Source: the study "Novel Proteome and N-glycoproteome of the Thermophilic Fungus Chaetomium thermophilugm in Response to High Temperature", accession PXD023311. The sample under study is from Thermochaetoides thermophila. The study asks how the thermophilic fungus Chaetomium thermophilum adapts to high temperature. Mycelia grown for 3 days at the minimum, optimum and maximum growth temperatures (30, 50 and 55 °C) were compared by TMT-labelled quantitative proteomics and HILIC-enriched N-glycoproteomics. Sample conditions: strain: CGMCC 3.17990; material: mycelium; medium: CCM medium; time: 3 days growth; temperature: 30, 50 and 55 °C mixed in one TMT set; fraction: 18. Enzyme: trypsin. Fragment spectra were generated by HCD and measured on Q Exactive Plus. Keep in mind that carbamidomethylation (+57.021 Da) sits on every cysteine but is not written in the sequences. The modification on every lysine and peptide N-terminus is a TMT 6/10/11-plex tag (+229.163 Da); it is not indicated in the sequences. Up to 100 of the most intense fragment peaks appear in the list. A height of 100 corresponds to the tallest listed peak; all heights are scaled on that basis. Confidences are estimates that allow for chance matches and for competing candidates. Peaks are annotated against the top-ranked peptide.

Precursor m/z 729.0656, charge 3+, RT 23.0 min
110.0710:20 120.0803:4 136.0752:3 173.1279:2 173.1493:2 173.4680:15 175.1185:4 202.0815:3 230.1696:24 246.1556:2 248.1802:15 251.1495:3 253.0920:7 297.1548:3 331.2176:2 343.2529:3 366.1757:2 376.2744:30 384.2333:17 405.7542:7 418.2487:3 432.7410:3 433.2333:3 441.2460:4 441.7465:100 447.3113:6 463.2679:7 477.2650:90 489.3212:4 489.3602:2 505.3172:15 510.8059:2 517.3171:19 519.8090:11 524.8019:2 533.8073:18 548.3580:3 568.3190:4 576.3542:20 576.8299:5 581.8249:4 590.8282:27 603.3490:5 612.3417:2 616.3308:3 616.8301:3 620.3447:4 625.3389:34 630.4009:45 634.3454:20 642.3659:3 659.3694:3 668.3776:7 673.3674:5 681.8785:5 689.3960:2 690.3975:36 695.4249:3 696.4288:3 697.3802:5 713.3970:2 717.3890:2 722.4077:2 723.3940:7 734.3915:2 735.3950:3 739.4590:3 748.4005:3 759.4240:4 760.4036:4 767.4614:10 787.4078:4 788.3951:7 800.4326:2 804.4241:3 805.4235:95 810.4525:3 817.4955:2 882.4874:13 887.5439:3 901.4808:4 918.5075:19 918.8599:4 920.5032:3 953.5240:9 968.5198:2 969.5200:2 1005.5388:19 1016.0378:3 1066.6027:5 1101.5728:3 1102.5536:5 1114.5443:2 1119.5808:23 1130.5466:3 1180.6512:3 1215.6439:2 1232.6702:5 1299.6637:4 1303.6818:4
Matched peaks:
* 376.2744 = y1 +K
* 505.3172 = y2 +E
* 576.3542 = y3 +A
* 690.3975 = y4 +N
* 805.4235 = y5 +N[Deamidated]
* 918.5075 = y6 +I
* 1005.5388 = y7 +S
* 1119.5808 = y8 +N
* 1232.6702 = y9 +L
* 616.8301 = y9 2+
* 331.2176 = b1 +T
* 418.2487 = b2 +S
* 517.3171 = b3 +V
* 630.4009 = b4 +L
* 767.4614 = b5 +H
* 384.2333 = b5 2+
* 882.4874 = b6 +D
* 441.7465 = b6 2+
* 953.5240 = b7 +A
* 477.2650 = b7 2+
* 1066.6027 = b8 +L
* 533.8073 = b8 2+
* 1180.6512 = b9 +N
* 590.8282 = b9 2+
* 634.3454 = b10 2+ +S
* 748.4005 = b12 2+ +IN[Deamidated]
* 673.3674 = y4-NH3
* 787.4078 = y5-H2O
* 788.3951 = y5-NH3
* 901.4808 = y6-NH3
* 1101.5728 = y8-H2O
* 1102.5536 = y8-NH3
* 1215.6439 = y9-NH3
* 432.7410 = b6-H2O 2+
* 524.8019 = b8-H2O 2+
* 581.8249 = b9-H2O 2+
* 625.3389 = b10-H2O 2+
* 681.8785 = b11-H2O 2+
* 489.3212 = a3
* 723.3940 = parent-NH3 3+
* 202.0815 = internal NS
* 251.1495 = internal LH
* 253.0920 = internal HD
* 366.1757 = internal LHD
* 110.0710 = immonium H
* 230.1696 = whole tag
Possible sequences:
* TSVLHDALNSIN[Deamidated]NAEK, very high, 99%
Elemental formula: C88[13C]8H159N23[15N]2O32
Calculated mass: 2184.1792 Da
Cleavages seen: 15 of 15
Protein: 40S ribosomal protein S22-like protein (CTHT_0070090, G0SHI0)
Residues: 4-19
Organism: Chaetomium thermophilum